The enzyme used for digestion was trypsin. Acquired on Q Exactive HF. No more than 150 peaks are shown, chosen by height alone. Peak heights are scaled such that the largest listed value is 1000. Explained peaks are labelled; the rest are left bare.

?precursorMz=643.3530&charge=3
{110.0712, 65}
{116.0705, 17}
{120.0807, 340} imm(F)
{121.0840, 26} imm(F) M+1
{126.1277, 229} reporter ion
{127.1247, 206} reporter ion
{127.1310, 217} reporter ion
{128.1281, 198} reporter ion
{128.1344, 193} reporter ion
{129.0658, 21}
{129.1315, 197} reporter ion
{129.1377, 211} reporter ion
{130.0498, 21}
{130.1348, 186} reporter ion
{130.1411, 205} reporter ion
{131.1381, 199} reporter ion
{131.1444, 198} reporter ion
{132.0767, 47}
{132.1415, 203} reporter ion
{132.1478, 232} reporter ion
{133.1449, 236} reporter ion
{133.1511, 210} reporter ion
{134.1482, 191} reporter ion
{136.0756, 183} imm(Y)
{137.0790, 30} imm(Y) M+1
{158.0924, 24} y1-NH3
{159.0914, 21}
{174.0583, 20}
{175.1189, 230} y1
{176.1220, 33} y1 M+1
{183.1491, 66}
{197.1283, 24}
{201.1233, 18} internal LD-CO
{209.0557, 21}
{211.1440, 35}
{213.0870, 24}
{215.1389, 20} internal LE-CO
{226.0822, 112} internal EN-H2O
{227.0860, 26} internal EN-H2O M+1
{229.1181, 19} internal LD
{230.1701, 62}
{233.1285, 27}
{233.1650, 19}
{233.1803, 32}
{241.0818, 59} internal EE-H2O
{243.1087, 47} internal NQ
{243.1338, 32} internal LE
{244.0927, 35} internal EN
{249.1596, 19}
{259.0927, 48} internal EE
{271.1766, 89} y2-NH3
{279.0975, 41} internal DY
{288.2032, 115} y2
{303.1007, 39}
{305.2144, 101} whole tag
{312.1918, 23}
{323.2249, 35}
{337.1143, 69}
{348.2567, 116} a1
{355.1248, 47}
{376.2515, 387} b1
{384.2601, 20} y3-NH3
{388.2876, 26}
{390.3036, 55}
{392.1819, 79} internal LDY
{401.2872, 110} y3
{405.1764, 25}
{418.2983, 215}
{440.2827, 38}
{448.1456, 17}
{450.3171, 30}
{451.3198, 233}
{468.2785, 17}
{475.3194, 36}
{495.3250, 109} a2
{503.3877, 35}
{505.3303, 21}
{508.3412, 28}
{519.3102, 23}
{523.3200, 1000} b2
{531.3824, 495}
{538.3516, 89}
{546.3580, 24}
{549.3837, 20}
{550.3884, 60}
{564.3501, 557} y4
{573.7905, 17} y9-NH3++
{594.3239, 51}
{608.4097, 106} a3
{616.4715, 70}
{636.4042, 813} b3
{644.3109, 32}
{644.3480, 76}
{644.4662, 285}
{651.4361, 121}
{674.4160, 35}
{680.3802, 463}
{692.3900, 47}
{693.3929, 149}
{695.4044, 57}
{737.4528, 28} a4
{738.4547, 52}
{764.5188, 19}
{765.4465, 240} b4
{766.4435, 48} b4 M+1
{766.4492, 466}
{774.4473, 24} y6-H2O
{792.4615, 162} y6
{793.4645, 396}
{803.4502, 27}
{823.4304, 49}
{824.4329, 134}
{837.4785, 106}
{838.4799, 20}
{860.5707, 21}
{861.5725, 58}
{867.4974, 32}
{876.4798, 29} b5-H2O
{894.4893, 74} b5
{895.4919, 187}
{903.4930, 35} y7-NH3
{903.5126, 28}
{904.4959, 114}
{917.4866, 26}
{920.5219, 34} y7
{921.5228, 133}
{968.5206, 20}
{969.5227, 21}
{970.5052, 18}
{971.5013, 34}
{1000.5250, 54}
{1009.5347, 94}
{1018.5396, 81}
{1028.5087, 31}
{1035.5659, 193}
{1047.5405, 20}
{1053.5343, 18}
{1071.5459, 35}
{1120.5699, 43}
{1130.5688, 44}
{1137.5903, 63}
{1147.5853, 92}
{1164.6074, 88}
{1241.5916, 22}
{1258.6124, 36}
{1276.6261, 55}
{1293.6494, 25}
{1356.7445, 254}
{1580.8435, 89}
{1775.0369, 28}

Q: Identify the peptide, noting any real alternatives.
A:
1. [+304.2071]-AFLEENQLDYIIR - near certain, 99%